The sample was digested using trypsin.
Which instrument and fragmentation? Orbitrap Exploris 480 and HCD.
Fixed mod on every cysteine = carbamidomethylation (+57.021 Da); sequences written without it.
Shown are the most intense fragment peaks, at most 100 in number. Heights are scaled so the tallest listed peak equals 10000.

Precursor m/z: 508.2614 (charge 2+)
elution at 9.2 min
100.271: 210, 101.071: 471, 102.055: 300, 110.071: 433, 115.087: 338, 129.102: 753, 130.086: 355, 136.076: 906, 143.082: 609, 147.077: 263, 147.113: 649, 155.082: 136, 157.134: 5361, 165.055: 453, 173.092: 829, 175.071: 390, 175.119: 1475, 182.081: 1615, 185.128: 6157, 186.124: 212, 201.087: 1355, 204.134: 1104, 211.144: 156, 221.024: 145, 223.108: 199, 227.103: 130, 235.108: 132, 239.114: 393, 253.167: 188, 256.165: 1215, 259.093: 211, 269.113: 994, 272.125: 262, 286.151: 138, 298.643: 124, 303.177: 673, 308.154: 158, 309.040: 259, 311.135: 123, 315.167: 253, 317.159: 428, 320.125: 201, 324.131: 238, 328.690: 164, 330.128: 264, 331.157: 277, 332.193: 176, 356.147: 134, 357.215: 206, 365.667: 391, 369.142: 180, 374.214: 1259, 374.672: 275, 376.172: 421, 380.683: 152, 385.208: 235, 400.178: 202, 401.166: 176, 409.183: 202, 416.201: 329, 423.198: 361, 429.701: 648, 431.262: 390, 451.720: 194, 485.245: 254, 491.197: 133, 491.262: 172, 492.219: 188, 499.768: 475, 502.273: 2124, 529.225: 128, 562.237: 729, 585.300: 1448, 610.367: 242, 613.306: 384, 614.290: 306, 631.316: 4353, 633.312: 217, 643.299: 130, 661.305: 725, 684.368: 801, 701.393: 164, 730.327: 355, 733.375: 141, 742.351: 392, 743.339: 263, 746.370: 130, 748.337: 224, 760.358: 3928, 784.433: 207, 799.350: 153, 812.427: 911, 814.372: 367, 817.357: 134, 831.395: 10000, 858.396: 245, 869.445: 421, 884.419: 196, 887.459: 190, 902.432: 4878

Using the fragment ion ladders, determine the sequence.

The precursor's neutral mass is 1014.508 Da, given m/z 508.2614 and charge 2+.

y series, reading in from the C-terminus, initial value water plus a proton (19.018):
y1 175.119: +156.101 = R
y2 303.177: +128.058 = Q
y3 374.214: +71.037 = A
y4 502.273: +128.059 = Q
y5 631.316: +129.043 = E
y6 760.358: +129.042 = E
y7 831.395: +71.037 = A
y8 902.432: +71.037 = A
From the last y ion up to MH+: 113.08 = L/I

b series, N-terminal end first, starting from the mass of a proton (1.007):
b2 185.128: +184.121 = a mass that would fit A + L/I
b3 256.165: +71.037 = A
b4 385.208: +129.043 = E

Matched peptide: LAAEEQAQR. Calculated mass: 1014.509 Da. Telling L from I takes more than these masses.

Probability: 99%
Identified fragments:
101.07  immonium Q
102.06  immonium E
115.09  internal AA-28
143.08  internal AA
157.13  a(2)
173.09  internal AE-28
175.12  y(1)
185.13  b(2)
201.09  internal AE
256.17  b(3)
259.09  internal EE
272.13  internal AAE
286.15  y(2)-17
303.18  y(2)
330.13  internal AEE
357.22  a(4)
374.21  y(3)
380.68  y(6)^2
385.21  b(4)
401.17  internal AAEE
416.20  y(7)^2
451.72  y(8)^2
485.25  y(4)-17
502.27  y(4)
613.31  y(5)-18
614.29  y(5)-17
631.32  y(5)
742.35  y(6)-18
760.36  y(6)
814.37  y(7)-17
831.40  y(7)
884.42  y(8)-18
902.43  y(8)